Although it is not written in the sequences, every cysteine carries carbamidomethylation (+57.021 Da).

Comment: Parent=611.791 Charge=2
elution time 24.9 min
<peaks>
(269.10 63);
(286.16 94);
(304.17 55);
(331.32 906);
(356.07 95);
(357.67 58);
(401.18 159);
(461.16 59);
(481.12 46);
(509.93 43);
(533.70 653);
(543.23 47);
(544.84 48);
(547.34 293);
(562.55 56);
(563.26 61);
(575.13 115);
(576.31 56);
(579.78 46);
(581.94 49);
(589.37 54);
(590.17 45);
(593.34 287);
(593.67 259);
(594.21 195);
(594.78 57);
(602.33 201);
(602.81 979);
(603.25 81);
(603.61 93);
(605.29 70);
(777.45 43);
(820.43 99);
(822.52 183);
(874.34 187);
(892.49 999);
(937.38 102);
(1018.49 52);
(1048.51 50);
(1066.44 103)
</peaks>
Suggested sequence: ERDYAAADGVR
Chance of being right: 99%
Modified residues: none | Formula: C50H79N17O19 | Theoretical neutral mass: 1221.5738 Da | Explained intensity: 57% | Bond coverage: 5 of 10 | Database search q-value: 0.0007 | Protein: Cysteinyl-tRNA ligase anticodon binding domain-containing protein (AB1Y20_005677, A0AB34J786) | Neutral mass: 1221.567 Da | Order not fixed by the main ion series: E1-R2, Y4-A7, G9-V10
Explained peaks:
269.10 b2-NH3
286.16 b2
331.32 y3
401.18 b3
547.34 b4-NH3 or y10++
602.81 prec-H2O++
777.45 b7
822.52 y8
874.34 b8-H2O
892.49 b8
937.38 y9
1048.51 b10

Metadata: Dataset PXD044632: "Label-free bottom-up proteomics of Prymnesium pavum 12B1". Species: Prymnesium parvum. Conditions of this sample: strain: 12B1; material: lyophilized cell pellet; extract: tryptic peptides (urea/SDS lysate). Enzymatic digestion was performed using trypsin. The mass spectrometer used was Orbitrap Fusion, with CID as the fragmentation method. Low-resolution MS/MS; allow 0.5 m/z on fragment masses.